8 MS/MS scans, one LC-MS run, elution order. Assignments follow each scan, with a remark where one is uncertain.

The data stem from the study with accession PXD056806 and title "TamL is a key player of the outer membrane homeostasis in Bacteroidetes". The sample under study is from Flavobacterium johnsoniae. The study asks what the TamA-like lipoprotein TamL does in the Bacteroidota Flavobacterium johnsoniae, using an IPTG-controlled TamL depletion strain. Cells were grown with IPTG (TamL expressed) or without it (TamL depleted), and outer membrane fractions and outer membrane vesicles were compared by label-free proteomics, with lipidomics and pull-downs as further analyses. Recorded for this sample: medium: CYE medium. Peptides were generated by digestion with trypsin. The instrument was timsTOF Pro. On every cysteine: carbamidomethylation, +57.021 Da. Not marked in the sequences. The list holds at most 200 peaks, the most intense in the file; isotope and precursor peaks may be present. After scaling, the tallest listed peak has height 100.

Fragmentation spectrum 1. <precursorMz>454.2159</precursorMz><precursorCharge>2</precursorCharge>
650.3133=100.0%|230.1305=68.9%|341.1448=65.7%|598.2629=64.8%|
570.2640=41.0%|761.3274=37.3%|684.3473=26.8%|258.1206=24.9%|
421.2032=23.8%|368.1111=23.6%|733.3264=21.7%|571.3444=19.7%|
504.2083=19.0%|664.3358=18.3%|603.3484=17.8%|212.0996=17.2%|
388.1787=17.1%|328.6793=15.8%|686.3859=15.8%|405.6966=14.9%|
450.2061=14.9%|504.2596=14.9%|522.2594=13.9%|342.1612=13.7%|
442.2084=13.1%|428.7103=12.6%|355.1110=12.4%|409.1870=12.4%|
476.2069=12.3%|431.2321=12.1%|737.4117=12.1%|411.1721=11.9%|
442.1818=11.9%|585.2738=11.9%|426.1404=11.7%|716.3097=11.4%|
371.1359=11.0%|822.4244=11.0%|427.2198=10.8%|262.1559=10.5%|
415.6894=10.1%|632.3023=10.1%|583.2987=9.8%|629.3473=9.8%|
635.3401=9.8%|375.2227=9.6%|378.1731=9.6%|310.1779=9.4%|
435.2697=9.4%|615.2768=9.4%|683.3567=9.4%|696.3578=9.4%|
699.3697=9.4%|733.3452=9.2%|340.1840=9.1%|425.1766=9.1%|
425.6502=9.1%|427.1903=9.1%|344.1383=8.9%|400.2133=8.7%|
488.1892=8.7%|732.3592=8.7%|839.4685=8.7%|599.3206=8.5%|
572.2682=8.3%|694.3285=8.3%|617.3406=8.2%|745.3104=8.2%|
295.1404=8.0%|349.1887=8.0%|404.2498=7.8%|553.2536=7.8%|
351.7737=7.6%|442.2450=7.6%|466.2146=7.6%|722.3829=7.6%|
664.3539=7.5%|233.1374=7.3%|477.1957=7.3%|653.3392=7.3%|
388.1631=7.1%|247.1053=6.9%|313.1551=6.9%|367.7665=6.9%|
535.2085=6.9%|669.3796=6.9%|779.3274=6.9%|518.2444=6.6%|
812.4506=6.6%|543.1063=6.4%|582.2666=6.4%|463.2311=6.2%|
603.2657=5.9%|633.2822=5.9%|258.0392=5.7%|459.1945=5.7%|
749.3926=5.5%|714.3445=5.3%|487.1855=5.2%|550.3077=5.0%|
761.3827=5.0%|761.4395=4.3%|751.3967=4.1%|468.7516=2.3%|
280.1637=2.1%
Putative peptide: unknown

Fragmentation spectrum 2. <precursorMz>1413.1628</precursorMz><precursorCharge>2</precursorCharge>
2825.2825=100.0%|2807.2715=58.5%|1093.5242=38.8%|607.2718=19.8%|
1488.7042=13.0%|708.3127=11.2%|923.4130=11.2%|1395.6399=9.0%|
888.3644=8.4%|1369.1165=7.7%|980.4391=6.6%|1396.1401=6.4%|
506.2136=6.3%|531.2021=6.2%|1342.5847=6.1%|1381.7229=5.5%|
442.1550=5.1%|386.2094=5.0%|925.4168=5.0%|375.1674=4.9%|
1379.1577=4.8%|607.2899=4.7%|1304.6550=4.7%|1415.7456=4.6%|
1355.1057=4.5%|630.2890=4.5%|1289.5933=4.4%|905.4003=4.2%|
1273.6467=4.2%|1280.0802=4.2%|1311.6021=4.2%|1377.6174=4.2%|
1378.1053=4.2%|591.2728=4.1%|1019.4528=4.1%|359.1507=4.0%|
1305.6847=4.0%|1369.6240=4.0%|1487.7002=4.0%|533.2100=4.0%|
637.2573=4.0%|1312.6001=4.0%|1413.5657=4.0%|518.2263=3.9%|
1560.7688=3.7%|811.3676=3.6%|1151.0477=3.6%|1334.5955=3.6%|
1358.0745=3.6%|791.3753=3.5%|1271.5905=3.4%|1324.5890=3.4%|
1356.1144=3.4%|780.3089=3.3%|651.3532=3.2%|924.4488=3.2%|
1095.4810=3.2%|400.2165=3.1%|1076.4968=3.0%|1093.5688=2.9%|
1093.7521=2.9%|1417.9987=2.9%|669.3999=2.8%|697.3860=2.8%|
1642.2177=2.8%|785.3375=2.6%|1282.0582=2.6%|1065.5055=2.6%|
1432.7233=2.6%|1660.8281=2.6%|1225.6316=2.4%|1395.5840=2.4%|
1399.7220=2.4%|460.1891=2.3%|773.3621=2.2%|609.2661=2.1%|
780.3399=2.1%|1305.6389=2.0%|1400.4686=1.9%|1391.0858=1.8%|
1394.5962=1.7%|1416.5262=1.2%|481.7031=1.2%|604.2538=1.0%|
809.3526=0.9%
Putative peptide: none found

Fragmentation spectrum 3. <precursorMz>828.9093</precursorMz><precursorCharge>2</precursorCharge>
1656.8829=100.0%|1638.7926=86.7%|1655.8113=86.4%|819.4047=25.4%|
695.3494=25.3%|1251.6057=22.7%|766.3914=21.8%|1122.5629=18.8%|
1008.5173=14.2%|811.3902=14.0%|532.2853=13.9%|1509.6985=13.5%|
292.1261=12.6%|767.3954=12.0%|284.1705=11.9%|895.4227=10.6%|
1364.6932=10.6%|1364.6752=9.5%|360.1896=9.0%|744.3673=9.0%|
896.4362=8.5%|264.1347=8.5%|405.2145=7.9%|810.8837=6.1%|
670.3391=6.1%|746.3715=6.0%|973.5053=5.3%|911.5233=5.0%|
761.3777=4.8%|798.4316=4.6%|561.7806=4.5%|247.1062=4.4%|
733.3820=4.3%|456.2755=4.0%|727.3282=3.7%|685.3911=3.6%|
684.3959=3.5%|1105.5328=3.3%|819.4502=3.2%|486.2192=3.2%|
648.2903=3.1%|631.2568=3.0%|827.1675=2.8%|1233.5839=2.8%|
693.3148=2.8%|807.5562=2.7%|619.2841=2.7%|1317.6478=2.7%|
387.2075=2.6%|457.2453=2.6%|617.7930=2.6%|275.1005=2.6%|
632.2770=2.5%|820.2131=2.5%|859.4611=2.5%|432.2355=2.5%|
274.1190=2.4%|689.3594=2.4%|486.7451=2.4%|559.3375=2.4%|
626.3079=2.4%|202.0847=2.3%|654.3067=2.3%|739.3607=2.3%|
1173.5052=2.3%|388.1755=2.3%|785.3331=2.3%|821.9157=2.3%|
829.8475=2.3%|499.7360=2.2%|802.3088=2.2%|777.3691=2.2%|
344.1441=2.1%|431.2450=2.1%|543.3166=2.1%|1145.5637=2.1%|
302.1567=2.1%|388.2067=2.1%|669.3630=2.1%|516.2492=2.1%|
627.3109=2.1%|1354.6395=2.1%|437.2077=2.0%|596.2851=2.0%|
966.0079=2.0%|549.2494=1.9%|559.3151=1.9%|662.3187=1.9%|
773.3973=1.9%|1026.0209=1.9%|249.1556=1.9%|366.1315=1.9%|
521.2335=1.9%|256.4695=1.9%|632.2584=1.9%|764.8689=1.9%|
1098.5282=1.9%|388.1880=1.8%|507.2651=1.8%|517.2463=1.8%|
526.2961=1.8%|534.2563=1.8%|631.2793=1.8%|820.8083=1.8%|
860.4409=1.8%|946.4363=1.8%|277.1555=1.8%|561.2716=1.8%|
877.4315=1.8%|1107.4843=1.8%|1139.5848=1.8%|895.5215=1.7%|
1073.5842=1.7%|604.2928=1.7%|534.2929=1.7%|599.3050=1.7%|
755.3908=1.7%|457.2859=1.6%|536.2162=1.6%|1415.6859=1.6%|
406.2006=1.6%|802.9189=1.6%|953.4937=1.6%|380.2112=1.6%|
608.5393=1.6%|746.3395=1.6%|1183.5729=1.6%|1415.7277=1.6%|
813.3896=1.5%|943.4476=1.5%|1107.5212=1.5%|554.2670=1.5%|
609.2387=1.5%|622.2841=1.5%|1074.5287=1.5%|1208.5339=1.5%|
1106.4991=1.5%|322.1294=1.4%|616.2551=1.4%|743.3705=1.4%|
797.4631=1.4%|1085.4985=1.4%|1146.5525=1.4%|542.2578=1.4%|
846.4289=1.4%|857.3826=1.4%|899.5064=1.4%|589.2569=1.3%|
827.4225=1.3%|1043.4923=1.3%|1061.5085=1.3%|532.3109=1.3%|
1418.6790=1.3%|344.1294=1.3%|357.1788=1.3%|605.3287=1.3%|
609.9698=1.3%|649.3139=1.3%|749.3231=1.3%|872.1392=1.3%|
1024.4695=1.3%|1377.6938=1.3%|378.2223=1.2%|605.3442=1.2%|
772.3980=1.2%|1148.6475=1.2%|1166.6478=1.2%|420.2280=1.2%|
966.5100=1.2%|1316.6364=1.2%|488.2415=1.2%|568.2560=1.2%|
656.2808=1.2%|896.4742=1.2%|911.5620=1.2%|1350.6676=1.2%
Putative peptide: no peptide assigned
Some peaks fit a peptide that may have been co-isolated: QYIENLEAYTFHK/2 at m/z 828.41, with y2+ (284.1705) | b3+ (405.2145) | y4+ (532.2853) | b4+ (534.2563) | y5+ (695.3494) | b6+ (761.3777) | y6+ (766.3914) | y8+ (1008.5173) | y9+ (1122.5629) | y10+ (1251.6057) | y11+ (1364.6932) | b12+ (1509.6985)

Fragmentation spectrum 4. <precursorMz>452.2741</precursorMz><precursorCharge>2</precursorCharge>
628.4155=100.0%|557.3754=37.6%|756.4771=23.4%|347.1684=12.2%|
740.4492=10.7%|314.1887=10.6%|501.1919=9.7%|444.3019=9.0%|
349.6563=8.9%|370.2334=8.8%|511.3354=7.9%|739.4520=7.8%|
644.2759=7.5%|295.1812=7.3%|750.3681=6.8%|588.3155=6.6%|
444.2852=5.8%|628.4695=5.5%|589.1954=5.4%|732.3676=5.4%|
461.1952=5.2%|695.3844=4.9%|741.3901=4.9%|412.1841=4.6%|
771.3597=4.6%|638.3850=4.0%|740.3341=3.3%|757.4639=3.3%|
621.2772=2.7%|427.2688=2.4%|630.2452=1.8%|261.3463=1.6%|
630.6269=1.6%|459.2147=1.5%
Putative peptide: no peptide assigned

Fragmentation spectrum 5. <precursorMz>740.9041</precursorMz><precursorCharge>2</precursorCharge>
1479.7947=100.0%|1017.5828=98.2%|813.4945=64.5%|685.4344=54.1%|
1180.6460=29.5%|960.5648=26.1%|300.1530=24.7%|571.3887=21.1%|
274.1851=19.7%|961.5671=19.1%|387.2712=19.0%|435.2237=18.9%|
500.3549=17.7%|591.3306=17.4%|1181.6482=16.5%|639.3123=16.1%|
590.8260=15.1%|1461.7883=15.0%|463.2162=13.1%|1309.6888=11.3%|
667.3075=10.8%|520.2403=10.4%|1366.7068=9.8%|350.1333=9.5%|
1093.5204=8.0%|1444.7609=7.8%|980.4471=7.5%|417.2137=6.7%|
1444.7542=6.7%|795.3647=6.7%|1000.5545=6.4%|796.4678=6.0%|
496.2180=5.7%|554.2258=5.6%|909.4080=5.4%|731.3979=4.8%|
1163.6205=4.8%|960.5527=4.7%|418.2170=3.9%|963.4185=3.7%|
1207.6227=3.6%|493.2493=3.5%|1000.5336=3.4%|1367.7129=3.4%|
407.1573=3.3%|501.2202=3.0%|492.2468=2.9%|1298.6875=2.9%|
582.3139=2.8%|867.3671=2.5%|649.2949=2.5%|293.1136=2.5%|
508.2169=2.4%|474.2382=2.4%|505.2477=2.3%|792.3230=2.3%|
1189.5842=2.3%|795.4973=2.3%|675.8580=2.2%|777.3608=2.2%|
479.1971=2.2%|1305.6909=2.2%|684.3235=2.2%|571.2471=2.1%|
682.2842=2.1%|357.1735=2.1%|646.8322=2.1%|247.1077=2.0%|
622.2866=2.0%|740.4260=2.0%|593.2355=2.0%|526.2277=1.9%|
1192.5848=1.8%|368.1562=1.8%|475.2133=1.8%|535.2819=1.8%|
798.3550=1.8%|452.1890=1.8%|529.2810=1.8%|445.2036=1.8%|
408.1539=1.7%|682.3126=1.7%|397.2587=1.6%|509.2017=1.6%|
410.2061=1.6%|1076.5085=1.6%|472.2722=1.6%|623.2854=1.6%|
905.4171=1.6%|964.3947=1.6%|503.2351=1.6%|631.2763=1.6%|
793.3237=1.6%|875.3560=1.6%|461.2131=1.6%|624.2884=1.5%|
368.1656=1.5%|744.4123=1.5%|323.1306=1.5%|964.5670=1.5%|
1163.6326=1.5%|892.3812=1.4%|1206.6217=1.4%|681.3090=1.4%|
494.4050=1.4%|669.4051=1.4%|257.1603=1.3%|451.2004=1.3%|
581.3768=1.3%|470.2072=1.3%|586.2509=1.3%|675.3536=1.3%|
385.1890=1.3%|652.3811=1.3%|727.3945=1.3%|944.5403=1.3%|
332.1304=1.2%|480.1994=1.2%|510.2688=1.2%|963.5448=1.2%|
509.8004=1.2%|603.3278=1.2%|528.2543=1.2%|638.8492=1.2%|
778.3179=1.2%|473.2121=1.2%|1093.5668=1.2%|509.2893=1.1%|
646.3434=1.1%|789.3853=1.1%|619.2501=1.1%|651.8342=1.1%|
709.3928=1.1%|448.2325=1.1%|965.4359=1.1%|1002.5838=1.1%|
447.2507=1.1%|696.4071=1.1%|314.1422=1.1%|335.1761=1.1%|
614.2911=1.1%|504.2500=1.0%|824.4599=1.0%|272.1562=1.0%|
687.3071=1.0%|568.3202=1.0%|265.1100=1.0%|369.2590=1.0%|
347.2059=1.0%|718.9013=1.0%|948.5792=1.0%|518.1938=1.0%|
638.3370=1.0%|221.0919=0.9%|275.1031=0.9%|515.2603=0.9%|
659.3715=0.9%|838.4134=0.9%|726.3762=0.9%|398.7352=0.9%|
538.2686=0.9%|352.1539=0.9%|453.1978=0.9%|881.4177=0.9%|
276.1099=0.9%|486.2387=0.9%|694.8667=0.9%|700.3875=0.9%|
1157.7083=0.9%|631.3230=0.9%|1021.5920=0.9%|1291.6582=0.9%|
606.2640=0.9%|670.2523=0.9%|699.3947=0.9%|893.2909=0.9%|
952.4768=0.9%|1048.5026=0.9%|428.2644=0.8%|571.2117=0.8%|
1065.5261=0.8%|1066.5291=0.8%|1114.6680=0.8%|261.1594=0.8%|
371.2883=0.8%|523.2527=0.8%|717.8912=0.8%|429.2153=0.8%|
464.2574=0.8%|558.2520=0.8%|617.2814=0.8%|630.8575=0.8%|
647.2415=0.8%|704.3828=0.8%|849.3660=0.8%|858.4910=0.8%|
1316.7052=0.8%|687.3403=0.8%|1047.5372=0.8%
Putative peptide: unknown
Some peaks fit a peptide that may have been co-isolated: LGEYGFQNALIVR/2 at m/z 740.40, with y2+ (274.1851) | b3+ (300.1530) | y3+ (387.2712) | b4+ (463.2162) | y4+ (500.3549) | b5+ (520.2403) | y5+ (571.3887) | b6+ (667.3075) | y6+ (685.4344) | b7+ (795.3647) | y7+ (813.4945) | b8+ (909.4080) | y8+ (960.5648) | b9+ (980.4471) | y9+ (1017.5828) | y10+ (1180.6460) | b11+ (1206.6217) | b12+ (1305.6909) | y11+ (1309.6888) | y12+ (1366.7068)

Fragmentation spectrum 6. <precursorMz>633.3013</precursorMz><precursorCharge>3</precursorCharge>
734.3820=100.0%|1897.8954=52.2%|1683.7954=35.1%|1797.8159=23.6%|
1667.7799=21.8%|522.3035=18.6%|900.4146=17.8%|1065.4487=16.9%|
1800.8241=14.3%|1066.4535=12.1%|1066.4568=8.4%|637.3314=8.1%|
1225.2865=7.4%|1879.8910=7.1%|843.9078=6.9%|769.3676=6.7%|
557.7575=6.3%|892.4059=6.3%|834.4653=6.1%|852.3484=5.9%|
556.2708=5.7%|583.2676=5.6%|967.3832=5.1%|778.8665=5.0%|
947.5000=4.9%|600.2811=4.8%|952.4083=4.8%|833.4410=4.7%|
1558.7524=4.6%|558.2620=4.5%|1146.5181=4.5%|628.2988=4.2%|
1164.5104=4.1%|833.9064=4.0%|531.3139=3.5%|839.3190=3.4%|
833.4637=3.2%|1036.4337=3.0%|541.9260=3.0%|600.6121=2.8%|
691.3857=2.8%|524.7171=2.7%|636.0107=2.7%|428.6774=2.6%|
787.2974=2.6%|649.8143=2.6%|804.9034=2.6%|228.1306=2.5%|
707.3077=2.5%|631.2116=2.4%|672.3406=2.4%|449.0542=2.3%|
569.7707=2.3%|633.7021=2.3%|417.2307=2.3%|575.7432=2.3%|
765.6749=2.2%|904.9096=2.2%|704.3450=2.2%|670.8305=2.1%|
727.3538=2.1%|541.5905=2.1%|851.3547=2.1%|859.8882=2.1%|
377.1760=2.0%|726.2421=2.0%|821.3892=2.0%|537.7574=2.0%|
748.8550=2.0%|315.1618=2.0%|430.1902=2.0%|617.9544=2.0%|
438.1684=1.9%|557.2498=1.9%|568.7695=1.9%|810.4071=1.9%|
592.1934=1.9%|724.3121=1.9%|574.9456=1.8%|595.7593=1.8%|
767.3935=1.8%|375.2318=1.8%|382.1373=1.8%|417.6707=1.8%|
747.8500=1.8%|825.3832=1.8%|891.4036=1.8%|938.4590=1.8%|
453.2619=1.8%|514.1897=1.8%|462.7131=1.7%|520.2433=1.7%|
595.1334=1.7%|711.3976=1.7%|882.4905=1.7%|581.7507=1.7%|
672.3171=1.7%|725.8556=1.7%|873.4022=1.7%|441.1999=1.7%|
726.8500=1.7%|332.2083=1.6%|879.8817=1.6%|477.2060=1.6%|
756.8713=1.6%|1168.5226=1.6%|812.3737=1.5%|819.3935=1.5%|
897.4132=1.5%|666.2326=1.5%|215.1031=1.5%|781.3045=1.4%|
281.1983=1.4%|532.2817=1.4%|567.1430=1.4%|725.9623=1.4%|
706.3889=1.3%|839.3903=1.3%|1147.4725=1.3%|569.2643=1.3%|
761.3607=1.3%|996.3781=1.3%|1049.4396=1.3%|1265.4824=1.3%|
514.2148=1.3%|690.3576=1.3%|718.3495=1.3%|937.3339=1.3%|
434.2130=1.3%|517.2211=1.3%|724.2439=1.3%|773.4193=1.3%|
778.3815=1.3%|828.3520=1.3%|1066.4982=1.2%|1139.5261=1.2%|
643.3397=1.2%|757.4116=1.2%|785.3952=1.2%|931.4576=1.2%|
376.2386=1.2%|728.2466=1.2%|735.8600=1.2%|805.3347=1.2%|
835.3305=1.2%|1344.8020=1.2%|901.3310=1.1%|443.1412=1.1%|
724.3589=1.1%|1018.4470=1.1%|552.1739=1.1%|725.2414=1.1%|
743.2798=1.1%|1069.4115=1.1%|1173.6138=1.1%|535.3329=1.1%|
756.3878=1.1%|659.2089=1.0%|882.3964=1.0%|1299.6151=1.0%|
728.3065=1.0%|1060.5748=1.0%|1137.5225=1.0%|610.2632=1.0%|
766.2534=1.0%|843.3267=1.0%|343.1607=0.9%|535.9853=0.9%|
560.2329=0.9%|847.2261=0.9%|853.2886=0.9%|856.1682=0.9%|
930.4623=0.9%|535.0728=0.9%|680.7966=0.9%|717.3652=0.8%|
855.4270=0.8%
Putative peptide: no peptide assigned

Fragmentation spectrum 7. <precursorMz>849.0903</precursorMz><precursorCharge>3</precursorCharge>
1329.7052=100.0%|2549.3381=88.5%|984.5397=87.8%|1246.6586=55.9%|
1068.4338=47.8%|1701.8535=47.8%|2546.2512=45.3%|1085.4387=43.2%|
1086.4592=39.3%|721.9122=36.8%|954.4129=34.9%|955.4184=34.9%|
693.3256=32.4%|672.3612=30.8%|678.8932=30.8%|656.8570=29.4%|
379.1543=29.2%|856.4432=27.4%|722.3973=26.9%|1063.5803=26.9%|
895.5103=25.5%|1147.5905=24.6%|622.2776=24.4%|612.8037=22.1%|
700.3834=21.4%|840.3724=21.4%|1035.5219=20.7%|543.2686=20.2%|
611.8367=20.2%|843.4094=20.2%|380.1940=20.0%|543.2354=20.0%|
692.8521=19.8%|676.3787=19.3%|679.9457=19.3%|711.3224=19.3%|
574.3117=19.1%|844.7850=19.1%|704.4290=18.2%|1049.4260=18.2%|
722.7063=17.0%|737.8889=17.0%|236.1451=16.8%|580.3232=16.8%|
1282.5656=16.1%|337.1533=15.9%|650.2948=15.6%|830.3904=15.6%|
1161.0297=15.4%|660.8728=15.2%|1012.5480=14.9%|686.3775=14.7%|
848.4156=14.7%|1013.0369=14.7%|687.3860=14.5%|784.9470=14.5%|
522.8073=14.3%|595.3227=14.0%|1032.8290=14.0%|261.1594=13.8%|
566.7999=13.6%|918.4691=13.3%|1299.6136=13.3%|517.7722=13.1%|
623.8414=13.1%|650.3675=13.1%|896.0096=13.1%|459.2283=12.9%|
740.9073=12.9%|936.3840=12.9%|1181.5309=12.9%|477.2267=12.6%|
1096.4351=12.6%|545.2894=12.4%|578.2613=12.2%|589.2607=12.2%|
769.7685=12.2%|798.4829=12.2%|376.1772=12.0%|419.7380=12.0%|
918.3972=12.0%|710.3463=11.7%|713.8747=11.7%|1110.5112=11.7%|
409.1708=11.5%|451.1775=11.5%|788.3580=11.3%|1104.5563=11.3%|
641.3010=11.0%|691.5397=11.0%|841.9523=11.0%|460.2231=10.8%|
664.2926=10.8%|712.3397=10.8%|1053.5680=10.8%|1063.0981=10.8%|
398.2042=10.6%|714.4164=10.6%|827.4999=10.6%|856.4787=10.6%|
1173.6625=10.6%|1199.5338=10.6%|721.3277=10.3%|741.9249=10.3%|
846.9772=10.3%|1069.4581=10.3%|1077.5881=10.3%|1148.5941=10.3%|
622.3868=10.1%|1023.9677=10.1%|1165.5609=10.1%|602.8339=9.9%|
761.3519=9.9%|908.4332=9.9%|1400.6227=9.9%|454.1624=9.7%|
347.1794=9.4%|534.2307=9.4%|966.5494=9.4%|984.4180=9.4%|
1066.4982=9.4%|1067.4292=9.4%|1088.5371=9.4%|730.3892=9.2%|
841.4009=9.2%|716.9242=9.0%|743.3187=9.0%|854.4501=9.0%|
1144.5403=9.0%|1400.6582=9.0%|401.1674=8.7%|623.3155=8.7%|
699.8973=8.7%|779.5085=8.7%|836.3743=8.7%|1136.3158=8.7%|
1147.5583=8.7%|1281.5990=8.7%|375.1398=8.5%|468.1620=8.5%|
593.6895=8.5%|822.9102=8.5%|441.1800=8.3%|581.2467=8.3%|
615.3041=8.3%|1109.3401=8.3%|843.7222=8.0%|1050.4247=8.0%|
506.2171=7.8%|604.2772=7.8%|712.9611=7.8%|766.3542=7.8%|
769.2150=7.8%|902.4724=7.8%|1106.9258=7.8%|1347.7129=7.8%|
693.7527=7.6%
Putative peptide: unassigned

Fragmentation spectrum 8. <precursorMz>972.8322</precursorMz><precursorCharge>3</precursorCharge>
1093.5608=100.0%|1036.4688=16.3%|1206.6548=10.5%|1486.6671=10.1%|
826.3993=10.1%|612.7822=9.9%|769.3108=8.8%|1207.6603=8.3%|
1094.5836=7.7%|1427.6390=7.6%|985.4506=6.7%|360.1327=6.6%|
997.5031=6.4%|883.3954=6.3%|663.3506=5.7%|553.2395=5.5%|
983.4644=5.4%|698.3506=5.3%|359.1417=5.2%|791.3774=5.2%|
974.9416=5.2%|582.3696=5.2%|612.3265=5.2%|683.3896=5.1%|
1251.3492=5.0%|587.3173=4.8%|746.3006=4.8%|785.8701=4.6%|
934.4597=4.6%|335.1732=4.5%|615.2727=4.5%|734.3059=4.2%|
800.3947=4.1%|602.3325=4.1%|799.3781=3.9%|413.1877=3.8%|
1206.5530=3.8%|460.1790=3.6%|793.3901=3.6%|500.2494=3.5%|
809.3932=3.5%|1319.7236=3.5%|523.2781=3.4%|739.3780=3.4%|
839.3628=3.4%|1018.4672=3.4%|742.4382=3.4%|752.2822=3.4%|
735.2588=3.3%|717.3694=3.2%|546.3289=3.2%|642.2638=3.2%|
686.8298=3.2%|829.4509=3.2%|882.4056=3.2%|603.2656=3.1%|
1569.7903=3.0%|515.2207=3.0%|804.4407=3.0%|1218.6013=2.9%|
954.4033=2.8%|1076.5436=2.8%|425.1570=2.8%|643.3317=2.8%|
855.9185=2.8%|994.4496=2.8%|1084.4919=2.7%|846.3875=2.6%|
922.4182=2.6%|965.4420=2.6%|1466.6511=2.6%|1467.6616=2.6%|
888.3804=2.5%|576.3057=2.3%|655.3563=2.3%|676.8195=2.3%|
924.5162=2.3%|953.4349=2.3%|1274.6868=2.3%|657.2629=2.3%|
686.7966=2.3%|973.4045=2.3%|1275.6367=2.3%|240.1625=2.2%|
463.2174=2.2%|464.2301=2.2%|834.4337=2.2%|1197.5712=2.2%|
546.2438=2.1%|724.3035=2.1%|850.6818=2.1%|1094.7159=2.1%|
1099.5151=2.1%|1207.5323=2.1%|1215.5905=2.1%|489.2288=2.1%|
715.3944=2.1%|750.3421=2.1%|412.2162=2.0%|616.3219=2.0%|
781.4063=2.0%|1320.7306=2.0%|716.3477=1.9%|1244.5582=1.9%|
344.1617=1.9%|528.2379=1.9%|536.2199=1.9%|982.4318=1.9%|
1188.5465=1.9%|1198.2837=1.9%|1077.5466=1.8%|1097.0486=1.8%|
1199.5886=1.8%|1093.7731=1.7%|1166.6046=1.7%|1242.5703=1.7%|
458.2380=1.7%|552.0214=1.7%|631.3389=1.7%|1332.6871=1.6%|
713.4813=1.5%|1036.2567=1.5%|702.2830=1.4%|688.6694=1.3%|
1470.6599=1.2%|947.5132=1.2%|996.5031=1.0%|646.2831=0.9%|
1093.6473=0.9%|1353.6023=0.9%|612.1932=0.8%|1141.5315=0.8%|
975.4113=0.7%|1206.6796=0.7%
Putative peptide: no reliable match